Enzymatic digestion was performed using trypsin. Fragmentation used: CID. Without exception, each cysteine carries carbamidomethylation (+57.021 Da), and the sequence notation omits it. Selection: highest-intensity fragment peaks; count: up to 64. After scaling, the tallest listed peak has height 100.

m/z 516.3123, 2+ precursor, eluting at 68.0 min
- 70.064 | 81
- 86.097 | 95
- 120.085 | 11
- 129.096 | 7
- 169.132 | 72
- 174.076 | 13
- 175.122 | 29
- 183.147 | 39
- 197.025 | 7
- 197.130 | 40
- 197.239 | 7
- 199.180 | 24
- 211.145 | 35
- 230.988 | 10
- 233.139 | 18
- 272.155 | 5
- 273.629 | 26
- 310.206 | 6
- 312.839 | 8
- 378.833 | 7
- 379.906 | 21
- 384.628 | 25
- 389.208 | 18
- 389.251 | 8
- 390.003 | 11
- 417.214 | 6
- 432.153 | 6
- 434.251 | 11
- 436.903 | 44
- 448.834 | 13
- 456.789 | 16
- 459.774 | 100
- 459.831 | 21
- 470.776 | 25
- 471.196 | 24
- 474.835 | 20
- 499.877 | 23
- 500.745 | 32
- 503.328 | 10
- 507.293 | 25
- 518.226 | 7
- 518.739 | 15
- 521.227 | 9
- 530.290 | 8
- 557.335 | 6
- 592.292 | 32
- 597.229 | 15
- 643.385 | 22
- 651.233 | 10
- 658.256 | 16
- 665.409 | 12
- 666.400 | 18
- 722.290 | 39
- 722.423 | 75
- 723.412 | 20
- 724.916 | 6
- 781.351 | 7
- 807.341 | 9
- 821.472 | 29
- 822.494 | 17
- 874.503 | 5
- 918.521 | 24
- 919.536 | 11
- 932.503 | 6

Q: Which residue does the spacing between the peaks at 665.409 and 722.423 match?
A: The spacing comes out at 57.014. That corresponds to glycine (G), residue mass 57.021.

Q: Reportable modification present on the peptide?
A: Nope.

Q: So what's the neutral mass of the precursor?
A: 1030.610 Da; that is (m/z − 1.00728) times 2.

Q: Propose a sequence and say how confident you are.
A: IPVGYLLTR
Posterior probability: 0.99

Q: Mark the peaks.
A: immonium P (70.064) | immonium L/I (86.097) | y1 (175.122) | a2 (183.147) | b2 (211.145) | y3 (389.251) | int. PVGY (417.214) | y8²⁺ (459.774) | b5 (530.290) | b6 (643.385) | y5 (665.409) | y6 (722.423) | y7 (821.472)

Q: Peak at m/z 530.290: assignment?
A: Assignment for m/z 530.290: b5, i.e. the first 5 residues (IPVGY), charge 1+.

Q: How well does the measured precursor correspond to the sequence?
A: Calculated m/z 516.3160 implies an error of -7.2 ppm.